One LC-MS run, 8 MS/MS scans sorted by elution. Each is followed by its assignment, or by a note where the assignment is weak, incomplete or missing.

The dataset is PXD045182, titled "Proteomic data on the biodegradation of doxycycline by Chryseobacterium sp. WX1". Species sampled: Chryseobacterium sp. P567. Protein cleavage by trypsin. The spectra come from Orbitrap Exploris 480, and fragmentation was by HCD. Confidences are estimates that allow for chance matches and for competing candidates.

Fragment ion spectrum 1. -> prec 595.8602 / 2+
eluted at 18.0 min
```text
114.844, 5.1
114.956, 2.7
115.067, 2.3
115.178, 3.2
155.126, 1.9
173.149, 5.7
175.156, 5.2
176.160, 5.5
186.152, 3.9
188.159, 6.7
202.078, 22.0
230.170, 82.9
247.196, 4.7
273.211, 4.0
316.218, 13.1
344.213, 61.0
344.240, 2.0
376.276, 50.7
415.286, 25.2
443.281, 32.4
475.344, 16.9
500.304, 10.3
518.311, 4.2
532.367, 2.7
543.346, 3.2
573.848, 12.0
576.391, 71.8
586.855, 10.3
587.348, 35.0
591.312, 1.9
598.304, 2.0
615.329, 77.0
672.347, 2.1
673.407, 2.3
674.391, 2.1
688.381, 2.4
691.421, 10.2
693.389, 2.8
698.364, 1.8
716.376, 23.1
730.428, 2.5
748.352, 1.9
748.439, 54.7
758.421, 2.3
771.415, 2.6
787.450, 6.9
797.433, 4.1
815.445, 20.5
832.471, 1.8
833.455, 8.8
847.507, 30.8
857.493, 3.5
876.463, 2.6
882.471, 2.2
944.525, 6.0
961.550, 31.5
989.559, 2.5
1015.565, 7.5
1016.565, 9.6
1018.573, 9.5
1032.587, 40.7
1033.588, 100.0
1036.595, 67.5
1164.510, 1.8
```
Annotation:
230.170 intact tag
316.218 a1
344.213 b1
376.276 y1
415.286 a2
443.281 b2
475.344 y2
500.304 b3
576.391 y3
586.855 p-18(2+)
587.348 p-17(2+)
598.304 b4-17
615.329 b4
673.407 y4-18
674.391 y4-17
688.381 a5
691.421 y4
698.364 b5-18
716.376 b5
730.428 y5-18
748.439 y5
787.450 a6
797.433 b6-18
815.445 b6
847.507 y6
Putative peptide: (tmt)-NVGDTVK(tmt) (confidence 99%)
Modifications: a TMT 6/10/11-plex tag on the N-terminus and a TMT 6/10/11-plex tag on K7 | Elemental formula: C46[13C]8H93N11[15N]2O16 | Theoretical neutral mass: 1189.7072 Da | Bond coverage: 6 of 6 | Residues whose order the peaks leave open: none

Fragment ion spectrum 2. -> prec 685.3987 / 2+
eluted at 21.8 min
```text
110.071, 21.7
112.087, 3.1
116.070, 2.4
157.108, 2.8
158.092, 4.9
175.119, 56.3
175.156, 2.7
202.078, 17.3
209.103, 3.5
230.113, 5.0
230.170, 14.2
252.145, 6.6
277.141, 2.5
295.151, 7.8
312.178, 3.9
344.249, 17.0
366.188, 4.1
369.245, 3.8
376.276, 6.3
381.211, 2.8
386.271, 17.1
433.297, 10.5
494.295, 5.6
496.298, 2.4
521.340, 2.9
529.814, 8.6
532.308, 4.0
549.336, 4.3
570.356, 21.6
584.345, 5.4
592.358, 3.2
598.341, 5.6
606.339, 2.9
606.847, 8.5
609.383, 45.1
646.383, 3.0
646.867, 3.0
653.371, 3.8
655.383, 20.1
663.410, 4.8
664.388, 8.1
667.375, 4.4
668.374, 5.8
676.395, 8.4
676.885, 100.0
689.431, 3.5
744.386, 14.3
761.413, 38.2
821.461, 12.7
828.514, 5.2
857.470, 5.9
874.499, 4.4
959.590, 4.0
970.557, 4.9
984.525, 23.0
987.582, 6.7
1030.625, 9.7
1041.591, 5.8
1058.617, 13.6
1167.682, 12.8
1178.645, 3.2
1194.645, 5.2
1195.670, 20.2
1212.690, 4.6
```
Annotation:
110.071 imm. H
112.087 imm. R-17
157.108 y1-18
158.092 y1-17
175.119 y1
209.103 int(AH)
230.170 intact tag
295.151 y2-17
312.178 y2
366.188 y3-17
381.211 b4(2+)
386.271 b1
494.295 b6(2+)
496.298 y4
521.340 a2
529.814 b7(2+)
532.308 b2-17
549.336 b2
592.358 y5-17
598.341 b8(2+)
609.383 y5
646.383 b3
676.395 p-18(2+)
676.885 p-17(2+)
744.386 b4-17
761.413 b4
821.461 y7
857.470 b5-17
874.499 b5
959.590 a6
970.557 b6-17
984.525 y8
987.582 b6
1030.625 a7
1041.591 b7-17
1058.617 b7
1167.682 a8
1178.645 b8-17
1195.670 b8
Putative peptide: (tmt)-RYPDLLAHR (confidence 50%); (tmt)-RYPDLIAHR (confidence 50%)
These differ only by I and L, which have the same mass.

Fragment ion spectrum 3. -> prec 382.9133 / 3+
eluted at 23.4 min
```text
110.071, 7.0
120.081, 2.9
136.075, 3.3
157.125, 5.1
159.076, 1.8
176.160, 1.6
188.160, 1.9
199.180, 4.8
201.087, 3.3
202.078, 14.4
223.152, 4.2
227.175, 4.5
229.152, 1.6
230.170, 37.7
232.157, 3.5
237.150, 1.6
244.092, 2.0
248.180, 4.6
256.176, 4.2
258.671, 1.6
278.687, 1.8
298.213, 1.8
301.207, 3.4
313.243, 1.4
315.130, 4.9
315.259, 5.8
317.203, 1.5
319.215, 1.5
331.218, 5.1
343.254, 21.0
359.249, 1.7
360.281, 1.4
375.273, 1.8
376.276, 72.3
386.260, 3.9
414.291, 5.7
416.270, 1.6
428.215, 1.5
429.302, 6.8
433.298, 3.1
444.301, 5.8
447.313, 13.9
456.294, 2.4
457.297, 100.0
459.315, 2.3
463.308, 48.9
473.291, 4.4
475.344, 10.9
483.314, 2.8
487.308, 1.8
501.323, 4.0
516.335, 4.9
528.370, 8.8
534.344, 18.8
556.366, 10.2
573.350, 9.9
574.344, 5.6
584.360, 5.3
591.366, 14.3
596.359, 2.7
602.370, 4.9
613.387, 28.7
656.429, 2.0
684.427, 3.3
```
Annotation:
159.076 int(AS)
223.152 y2-18(2+)
230.170 intact tag
232.157 y2(2+)
258.671 y3-18(2+)
315.259 a1
343.254 b1
359.249 y1-17
376.276 y1
429.302 a2
457.297 b2
463.308 y2
516.335 y3-18
528.370 a3
534.344 y3
556.366 b3
573.350 y4-18
574.344 y4-17
591.366 y4
596.359 b4-17
613.387 b4
656.429 a5
684.427 b5
Putative peptide: (tmt)-LNVGASK(tmt) (confidence 99%)
Modifications: a TMT 6/10/11-plex tag on the N-terminus and a TMT 6/10/11-plex tag on K7 | Elemental formula: C45[13C]8H93N11[15N]2O14 | Theoretical neutral mass: 1145.7174 Da | Bond coverage: 6 of 6 | Residues whose order the peaks leave open: none

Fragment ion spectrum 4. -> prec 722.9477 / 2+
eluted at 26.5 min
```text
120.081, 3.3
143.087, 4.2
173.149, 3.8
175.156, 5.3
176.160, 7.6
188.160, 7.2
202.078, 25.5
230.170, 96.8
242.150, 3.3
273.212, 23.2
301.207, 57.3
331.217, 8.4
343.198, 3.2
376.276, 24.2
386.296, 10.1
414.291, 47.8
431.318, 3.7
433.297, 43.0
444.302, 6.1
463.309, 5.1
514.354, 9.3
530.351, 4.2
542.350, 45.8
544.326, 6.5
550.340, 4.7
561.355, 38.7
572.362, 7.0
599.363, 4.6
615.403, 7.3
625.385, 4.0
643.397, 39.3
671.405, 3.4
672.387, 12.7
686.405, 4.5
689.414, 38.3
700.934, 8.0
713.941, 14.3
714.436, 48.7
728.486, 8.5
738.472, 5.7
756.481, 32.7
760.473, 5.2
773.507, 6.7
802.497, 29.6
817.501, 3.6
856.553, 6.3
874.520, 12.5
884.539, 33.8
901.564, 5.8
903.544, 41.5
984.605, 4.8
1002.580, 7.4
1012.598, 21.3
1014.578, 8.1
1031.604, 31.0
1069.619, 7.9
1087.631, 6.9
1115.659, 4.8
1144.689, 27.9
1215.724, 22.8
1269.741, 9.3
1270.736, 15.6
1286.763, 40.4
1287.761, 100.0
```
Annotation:
230.170 intact tag
242.150 int(LQ)
273.212 a1
301.207 b1
343.198 int(LQT)
376.276 y1
386.296 a2
414.291 b2
433.297 y2
514.354 a3
542.350 b3
544.326 y3-17
561.355 y3
615.403 a4
625.385 b4-18
643.397 b4
671.405 y4-18
672.387 y4-17
689.414 y4
713.941 p-18(2+)
714.436 p-17(2+)
728.486 a5
738.472 b5-18
756.481 b5
802.497 y5
884.539 b6
903.544 y6
984.605 a7
1012.598 b7
1014.578 y7-17
1031.604 y7
1069.619 b8
1144.689 y8
Putative peptide: (tmt)-ALQTLQQGK(tmt) (confidence 99%)
Modifications: a TMT 6/10/11-plex tag on the N-terminus and a TMT 6/10/11-plex tag on K9 | Elemental formula: C58[13C]8H115N15[15N]2O18 | Theoretical neutral mass: 1443.8815 Da | Bond coverage: 8 of 8 | Protein match: 3,4-dihydroxy-2-butanone 4-phosphate synthase (ribB, A0A411DHN8) | Residues whose order the peaks leave open: none
Further peaks fit a co-eluting peptide: (tmt)-TIQGGPLSSK(tmt) (2+, m/z 723.44): b2 444.302, y2 463.309, y3 550.340, b3 572.362, b5 686.405, y5 760.473, y6 817.501, y7 874.520, y8 1002.580, y9 1115.659

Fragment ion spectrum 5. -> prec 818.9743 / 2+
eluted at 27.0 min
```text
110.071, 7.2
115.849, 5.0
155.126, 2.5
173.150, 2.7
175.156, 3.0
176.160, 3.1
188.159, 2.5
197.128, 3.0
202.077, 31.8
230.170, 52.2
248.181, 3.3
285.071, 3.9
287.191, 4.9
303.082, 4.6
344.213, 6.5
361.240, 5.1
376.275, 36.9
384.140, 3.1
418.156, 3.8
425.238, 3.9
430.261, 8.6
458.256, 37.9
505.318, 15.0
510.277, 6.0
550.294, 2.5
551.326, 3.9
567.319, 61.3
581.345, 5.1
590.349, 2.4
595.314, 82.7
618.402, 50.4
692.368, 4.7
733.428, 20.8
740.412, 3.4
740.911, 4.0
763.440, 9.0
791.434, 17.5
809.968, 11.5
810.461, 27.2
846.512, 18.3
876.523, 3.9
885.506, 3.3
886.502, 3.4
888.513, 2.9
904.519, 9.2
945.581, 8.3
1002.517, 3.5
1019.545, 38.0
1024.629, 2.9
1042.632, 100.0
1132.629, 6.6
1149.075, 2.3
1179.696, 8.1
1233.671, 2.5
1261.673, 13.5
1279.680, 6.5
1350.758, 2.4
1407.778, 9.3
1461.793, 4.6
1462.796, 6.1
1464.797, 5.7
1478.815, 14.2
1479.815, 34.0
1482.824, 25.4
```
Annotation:
110.071 imm. H
197.128 int(PV)
230.170 intact tag
287.191 b1
344.213 b2
376.275 y1
425.238 int(PVLD)
430.261 a3
458.256 b3
505.318 y2
510.277 b8(2+)
567.319 a4
581.345 y8-18(2+)
590.349 y8(2+)
595.314 b4
618.402 y3
692.368 b5
733.428 y4
763.440 a6
791.434 b6
809.968 p-18(2+)
810.461 p-17(2+)
846.512 y5
876.523 a7
886.502 b7-18
904.519 b7
945.581 y6
1002.517 b8-17
1019.545 b8
1024.629 y7-18
1042.632 y7
1132.629 b9
1179.696 y8
1233.671 a10
1261.673 b10
1350.758 y10
Putative peptide: (tmt)-GGNHPVLDLEK(tmt) (confidence 99%)
Modifications: a TMT 6/10/11-plex tag on the N-terminus and a TMT 6/10/11-plex tag on K11 | Elemental formula: C67[13C]8H123N17[15N]2O21 | Theoretical neutral mass: 1635.9350 Da | Bond coverage: 10 of 10 | Residues whose order the peaks leave open: none

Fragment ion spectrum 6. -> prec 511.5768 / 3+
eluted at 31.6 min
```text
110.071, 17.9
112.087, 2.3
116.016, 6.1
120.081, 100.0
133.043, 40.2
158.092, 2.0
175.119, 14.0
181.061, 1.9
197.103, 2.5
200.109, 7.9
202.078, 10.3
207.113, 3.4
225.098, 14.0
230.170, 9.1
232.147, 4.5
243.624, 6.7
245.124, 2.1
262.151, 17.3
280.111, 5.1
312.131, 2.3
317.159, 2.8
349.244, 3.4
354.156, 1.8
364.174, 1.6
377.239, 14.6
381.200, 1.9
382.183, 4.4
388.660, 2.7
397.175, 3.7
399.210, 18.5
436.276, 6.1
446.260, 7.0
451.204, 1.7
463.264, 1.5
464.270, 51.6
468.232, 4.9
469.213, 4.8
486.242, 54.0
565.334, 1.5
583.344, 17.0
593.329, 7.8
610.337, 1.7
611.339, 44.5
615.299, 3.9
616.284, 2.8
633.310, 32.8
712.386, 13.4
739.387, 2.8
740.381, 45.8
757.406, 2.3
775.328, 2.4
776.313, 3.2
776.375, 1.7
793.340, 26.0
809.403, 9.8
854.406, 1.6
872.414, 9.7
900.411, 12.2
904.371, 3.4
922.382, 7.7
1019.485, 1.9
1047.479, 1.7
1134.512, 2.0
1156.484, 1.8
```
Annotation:
110.071 imm. H
112.087 imm. R-17
120.081 imm. F
133.043 imm. C(cam)
158.092 y1-17
175.119 y1
197.103 int(SH-28)
200.109 y3(2+)
225.098 int(SH)
230.170 intact tag
243.624 y4(2+)
245.124 y2-17
262.151 y2
312.131 int(SHS)
317.159 y5(2+)
349.244 a1
377.239 b1
381.200 y3-18
382.183 y3-17
388.660 y6-17(2+)
397.175 y6(2+)
399.210 y3
436.276 a2
446.260 b2-18
464.270 b2
468.232 y4-18
469.213 y4-17
486.242 y4
583.344 a3
593.329 b3-18
611.339 b3
615.299 y5-18
616.284 y5-17
633.310 y5
712.386 a4
740.381 b4
775.328 y6-18
776.313 y6-17
793.340 y6
872.414 a5
900.411 b5
904.371 y7-18
922.382 y7
1019.485 a6
1047.479 b6
1134.512 b7
1156.484 y9
Putative peptide: (tmt)-FSFEC(cam)FSHSR (confidence 99%)
Modifications: a TMT 6/10/11-plex tag on the N-terminus and carbamidomethylation on C5 | Elemental formula: C66[13C]4H98N17[15N]O19S | Theoretical neutral mass: 1531.7081 Da | Bond coverage: 9 of 9 | Protein match: Aldehyde dehydrogenase (EU348_03495, A0A411DIY8) | Residues whose order the peaks leave open: none

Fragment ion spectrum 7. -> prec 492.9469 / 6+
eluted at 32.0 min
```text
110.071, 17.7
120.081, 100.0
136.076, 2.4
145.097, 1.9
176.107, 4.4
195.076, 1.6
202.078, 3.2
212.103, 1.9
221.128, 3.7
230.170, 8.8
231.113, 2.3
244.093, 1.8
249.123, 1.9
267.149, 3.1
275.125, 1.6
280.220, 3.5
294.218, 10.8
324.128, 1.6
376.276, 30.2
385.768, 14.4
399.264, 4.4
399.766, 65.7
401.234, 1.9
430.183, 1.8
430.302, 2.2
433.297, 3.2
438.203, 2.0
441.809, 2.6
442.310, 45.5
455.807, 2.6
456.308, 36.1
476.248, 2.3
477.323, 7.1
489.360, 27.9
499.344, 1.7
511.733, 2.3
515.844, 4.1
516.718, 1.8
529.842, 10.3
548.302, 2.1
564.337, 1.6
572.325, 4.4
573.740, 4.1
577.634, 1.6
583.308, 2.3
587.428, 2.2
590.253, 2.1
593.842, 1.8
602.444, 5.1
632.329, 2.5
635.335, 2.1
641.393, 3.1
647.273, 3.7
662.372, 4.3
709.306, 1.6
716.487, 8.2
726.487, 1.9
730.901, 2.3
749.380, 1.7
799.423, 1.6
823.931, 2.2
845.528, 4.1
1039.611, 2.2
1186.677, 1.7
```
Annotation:
110.071 imm. H
120.081 imm. F
212.103 int(PN)
221.128 int(FT-28)
230.170 intact tag
231.113 int(FT-18)
244.093 int(EN)
249.123 int(FT)
275.125 int(HH)
294.218 b1(2+)
324.128 int(ADH)
376.276 y1
399.766 b3(2+)
456.308 b4(2+)
489.360 y2
529.842 b5(2+)
583.308 y13(3+)
587.428 b1
593.842 y8(2+)
602.444 y3
632.329 y14(3+)
662.372 y9(2+)
716.487 y4
730.901 y10(2+)
823.931 y12(2+)
845.528 y5
1039.611 y7
1186.677 y8
Putative peptide: (tmt)-K(tmt)PNIFFTADHHFGHENIIK(tmt) (confidence 99%)
Modifications: a TMT 6/10/11-plex tag on the N-terminus, a TMT 6/10/11-plex tag on K1 and a TMT 6/10/11-plex tag on K19 | Elemental formula: C130[13C]12H213N32[15N]3O33 | Theoretical neutral mass: 2951.6379 Da | Bond coverage: 15 of 18 | Residues whose order the peaks leave open: P2-N3, A8-D9, G13-H14

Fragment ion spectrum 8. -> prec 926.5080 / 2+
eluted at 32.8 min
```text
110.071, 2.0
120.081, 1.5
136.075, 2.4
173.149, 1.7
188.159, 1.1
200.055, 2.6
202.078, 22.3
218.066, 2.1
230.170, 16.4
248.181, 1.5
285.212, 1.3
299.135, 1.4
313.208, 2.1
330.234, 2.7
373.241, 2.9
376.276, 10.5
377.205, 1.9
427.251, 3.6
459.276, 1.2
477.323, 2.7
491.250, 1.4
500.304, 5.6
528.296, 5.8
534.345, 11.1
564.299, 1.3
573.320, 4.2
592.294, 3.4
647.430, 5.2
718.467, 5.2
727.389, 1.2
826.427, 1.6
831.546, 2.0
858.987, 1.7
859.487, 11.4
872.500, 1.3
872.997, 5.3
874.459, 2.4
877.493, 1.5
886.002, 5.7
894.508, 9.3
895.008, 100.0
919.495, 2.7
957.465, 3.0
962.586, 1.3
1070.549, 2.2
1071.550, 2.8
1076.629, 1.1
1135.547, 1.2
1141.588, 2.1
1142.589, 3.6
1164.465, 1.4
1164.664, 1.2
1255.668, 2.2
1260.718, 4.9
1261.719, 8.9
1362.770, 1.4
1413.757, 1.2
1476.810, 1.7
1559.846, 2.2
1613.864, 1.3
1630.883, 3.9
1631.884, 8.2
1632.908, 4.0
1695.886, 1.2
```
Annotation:
230.170 intact tag
376.276 y1
377.205 b1
427.251 b2-64
477.323 y2
491.250 b2
528.296 b3-64
534.345 y3
564.299 a3
592.294 b3
647.430 y4
718.467 y5
826.427 b6-64
831.546 y6
894.508 p-64(2+)
957.465 b7-64
962.586 y7
1070.549 b8-64
1071.550 b8-64+i
1076.629 y8
1141.588 b9-64
1260.718 y10
Putative peptide: (tmt)-M(ox)NTPSNMLALGTK(tmt) (confidence 99%)
Modifications: a TMT 6/10/11-plex tag on the N-terminus, oxidation on M1 and a TMT 6/10/11-plex tag on K13 | Elemental formula: C73[13C]8H140N18[15N]2O24S2 | Theoretical neutral mass: 1851.0000 Da | Bond coverage: 11 of 12 | Residues whose order the peaks leave open: P4-S5